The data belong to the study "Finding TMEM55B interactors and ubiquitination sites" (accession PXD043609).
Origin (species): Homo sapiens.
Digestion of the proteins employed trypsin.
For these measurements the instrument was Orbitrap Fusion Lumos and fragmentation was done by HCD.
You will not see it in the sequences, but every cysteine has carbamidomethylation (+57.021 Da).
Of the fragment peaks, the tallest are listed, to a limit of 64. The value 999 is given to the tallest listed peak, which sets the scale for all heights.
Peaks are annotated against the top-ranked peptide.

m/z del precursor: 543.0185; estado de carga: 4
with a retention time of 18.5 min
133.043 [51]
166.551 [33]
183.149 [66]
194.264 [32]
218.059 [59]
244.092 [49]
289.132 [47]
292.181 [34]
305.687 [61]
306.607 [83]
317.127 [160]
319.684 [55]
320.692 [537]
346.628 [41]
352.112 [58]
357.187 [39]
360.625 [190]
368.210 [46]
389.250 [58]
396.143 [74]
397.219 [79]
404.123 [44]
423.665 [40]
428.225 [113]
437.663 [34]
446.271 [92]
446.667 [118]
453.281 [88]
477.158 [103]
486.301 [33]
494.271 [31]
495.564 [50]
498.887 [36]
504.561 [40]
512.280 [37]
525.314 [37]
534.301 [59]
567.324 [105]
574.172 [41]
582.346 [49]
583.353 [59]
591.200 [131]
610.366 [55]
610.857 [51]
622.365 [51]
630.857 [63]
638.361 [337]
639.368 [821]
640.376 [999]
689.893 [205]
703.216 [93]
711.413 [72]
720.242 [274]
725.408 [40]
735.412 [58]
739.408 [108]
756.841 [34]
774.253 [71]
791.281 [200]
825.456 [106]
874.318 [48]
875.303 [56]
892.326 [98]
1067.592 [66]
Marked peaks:
  640.376 y(5)
  639.368 y(10)²⁺
  320.692 y(5)²⁺
  638.361 internal PIK(gg)NA
  720.242 b(6)
  689.893 y(11)²⁺
  791.281 b(7)
  317.127 b(3)
  591.200 b(5)
  428.225 internal K(gg)NA
  825.456 y(7)
  567.324 internal PIK(gg)N
  477.158 b(4)
  892.326 b(8)
  703.216 b(6)-NH3
  446.271 y(3)
  453.281 internal PIK(gg)
  397.219 internal PGK(gg)
  711.413 y(6)
  774.253 b(7)-NH3
  1067.592 y(8)
  630.857 y(10)-NH3²⁺
  534.301 y(8)²⁺
  218.059 b(2)
  389.250 y(2)
  735.412 internal PIK(gg)NAP
  875.303 b(8)-NH3
  133.043 a(1)
  244.092 internal NE
  874.318 b(8)-H2O
  289.132 a(3)
  404.123 internal CNE
  574.172 b(5)-NH3
  725.408 y(12)²⁺
  357.187 internal K(gg)N
  525.314 y(4)-H2O
  494.271 internal PPGK(gg)
Candidates, best first:
  CGVCNEATPIK(gg)NAPPGK(gg)K 90%
Monoisotopic mass: 2168.0467 Da
Bond coverage: 13 of 17
Protein match: Type 1 phosphatidylinositol 4,5-bisphosphate 4-phosphatase (PIP4P1, Q86T03)
Position in protein: 104-121
Species: Homo sapiens
Precursor neutral mass: 2168.045 Da